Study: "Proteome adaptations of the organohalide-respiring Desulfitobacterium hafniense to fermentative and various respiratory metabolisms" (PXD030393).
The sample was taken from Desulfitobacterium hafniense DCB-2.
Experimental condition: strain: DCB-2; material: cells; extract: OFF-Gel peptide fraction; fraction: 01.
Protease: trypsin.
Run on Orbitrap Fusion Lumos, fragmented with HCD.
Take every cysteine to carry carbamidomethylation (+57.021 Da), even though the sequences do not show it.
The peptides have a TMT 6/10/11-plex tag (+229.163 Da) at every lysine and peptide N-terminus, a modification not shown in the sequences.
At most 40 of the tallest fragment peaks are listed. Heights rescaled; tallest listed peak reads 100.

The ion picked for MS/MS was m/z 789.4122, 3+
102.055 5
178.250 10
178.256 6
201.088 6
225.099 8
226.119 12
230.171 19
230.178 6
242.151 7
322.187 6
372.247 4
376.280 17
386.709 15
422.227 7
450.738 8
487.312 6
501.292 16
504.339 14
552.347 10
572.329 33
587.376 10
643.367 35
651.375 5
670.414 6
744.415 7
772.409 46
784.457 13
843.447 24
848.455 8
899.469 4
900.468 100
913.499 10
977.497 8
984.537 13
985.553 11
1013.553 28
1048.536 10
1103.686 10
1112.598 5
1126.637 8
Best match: AAEAAEAGLLQAENM[Oxidation]M[Oxidation]QK - 99%
Mods: oxidation on M15 and oxidation on M16 | Chemical formula: C93[13C]8H170N24[15N]2O34S2 | Monoisotopic mass: 2365.2023 Da | Precursor error: +5.3 ppm | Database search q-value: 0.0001 | Taxon: Desulfitobacterium hafniense | Order taken from the database: A1-A2, Q11-M15
Explained peaks: 102.055 is imm(E); 201.088 is int AE; 230.171 is cleaved tag; 242.151 is int LQ; 372.247 is b2; 376.280 is y1; 487.312 is y2-NH3; 501.292 is b3; 504.339 is y2; 572.329 is b4; 587.376 is y3-CH4SO; 643.367 is b5; 651.375 is y3; 744.415 is a6; 772.409 is b6; 843.447 is b7; 848.455 is y5-CH4SO; 900.468 is b8; 977.497 is y6-CH4SO; 985.553 is a9; 1013.553 is b9; 1048.536 is y7-CH4SO; 1126.637 is b10